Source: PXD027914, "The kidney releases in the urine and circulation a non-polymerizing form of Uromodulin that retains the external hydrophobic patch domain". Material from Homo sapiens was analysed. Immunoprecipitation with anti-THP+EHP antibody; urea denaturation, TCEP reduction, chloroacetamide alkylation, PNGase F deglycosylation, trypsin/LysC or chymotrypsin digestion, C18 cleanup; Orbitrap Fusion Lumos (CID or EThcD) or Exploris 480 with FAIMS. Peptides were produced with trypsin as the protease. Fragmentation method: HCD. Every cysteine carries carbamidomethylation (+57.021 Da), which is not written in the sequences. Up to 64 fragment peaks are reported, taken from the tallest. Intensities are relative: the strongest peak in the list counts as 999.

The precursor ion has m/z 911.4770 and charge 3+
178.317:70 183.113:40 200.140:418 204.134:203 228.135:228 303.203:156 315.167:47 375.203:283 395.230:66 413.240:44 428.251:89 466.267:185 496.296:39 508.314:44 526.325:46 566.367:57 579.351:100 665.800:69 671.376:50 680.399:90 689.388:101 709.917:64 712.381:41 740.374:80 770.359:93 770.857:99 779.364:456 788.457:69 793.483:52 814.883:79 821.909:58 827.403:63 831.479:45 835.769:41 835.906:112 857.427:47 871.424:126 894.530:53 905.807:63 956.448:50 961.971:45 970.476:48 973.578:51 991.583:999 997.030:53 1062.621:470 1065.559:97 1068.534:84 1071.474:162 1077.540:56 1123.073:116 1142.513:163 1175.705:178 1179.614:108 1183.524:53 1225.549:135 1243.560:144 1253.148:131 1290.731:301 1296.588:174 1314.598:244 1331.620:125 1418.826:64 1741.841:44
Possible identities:
- NLFLN(deam)HSEN(deam)ATAKDIAPTLTLYVGK 99%
PTMs: deamidation on N5 and deamidation on N9 | Calculated monoisotopic mass: 2731.4069 Da | Mass error: +0.8 ppm | Intensity explained: 89% | Bond coverage: 22 of 24 | Precursor neutral mass: 2731.409 Da | Order taken from the database: N1-L2, G24-K25
Assignments:
- 991.58: y9
- 1062.62: y10
- 779.36: b14 2+
- 200.14: a2
- 1290.73: y12
- 375.20: b3
- 1314.60: b12
- 228.14: b2
- 204.13: y2
- 466.27: y4
- 1175.71: y11
- 1296.59: b12-H2O
- 1142.51: b10
- 1071.47: b9
- 303.20: y3
- 1243.56: b11
- 1225.55: b11-H2O
- 1253.15: y23 2+
- 871.42: b16 2+
- 1123.07: y21 2+
- 835.91: b15 2+
- 1179.61: y22 2+
- 689.39: int PTLTLY
- 579.35: y5
- 770.86: b14-NH3 2+
- 1065.56: y20 2+
- 770.36: b14-H2O 2+
- 680.40: y6
- 428.25: int AKDI
- 1068.53: b20-H2O 2+
- 740.37: b6
- 1418.83: y13
- 709.92: y13 2+
- 827.40: b7
- 905.81: p-NH3 3+
- 1077.54: b20 2+
- 997.03: y19 2+
- 894.53: y8
- 793.48: y7
- 973.58: y9-H2O
- 956.45: b8
- 970.48: b18 2+
- 315.17: int AKD
- 526.33: int PTLTL
- 831.48: y16 2+
- 1741.84: b16
- 413.24: int PTLT
- 712.38: a6
- 835.77: y23 3+
- 496.30: y9 2+